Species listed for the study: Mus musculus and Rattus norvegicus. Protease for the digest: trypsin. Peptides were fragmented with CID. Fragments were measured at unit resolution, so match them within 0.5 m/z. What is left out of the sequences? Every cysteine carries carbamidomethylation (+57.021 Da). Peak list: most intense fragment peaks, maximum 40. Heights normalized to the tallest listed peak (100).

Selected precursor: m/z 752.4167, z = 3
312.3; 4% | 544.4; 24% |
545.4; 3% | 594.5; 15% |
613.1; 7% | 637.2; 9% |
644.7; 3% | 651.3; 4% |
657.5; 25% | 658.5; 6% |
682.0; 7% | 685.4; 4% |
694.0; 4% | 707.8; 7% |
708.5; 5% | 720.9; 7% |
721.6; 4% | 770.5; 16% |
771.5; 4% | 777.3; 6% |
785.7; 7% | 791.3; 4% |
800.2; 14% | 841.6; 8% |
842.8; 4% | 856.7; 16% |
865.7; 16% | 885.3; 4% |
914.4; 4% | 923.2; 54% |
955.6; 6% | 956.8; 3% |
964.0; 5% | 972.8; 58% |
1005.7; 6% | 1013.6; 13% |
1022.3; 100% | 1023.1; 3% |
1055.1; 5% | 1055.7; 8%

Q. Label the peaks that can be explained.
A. 544.4 (y(5)); 657.5 (y(6)); 770.5 (y(7)); 841.6 (y(8)); 955.6 (y(9)); 613.1 (y(11)++); 720.9 (y(13)++); 785.7 (y(14)++); 865.7 (y(15)++); 923.2 (y(16)++); 972.8 (y(17)++); 1022.3 (y(18)++); 312.3 (b(3)); 594.5 (b(10)++); 707.8 (b(12)++); 800.2 (b(14)++); 1005.7 (b(18)++); 1055.1 (b(19)++); 856.7 (b(15)++ or y(15)-H2O++); 545.4 (y(5) M+1); 658.5 (y(6) M+1); 771.5 (y(7) M+1); 956.8 (y(9) M+1)

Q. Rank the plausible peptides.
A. LVVVDCESERLNAILGQIVK (near certain)

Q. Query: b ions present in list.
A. b3, b10, b12, b14, b18 and b19.

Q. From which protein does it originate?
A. Glutamate receptor 1 (Gria1, P23818, Mus musculus), residues 199 to 218 (shared; other genes: 1).